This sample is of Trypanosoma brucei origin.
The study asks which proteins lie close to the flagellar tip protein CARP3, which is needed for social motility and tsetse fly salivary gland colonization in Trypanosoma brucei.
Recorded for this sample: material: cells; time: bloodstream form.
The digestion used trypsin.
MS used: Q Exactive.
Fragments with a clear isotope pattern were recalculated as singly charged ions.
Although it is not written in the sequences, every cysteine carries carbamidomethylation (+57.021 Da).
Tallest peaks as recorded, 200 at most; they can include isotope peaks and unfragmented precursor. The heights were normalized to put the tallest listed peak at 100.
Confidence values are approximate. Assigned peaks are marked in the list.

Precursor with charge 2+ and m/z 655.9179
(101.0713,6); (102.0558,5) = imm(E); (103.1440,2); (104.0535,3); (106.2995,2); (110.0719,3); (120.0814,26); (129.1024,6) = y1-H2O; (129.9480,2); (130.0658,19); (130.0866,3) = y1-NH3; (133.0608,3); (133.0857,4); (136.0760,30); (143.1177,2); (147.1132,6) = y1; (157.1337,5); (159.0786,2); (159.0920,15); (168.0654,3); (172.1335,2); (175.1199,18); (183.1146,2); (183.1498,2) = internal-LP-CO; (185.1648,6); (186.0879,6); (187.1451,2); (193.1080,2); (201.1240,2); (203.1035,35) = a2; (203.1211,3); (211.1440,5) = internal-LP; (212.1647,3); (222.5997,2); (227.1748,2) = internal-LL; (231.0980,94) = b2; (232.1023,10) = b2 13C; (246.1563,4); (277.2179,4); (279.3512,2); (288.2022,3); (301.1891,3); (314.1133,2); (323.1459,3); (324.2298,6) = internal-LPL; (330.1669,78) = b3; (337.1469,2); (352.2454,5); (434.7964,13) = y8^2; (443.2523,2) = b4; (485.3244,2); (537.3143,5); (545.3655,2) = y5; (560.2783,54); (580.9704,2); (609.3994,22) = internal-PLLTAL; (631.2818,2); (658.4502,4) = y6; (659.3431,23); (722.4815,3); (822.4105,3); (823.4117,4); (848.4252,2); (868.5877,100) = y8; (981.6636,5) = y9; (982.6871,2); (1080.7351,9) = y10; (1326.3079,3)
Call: TEVLPLLTALLK
Probability: 99%
Formula: C62H111N13O17 | Theoretical neutral mass: 1309.8221 Da | Precursor mass error: -0.6 ppm | Matched intensity: 57% | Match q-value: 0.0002 | Protein: AP-3 complex subunit delta (Tb05.6E7.370, Q57UA5) | Residues: 105-116 | Observed mass: 1309.821 Da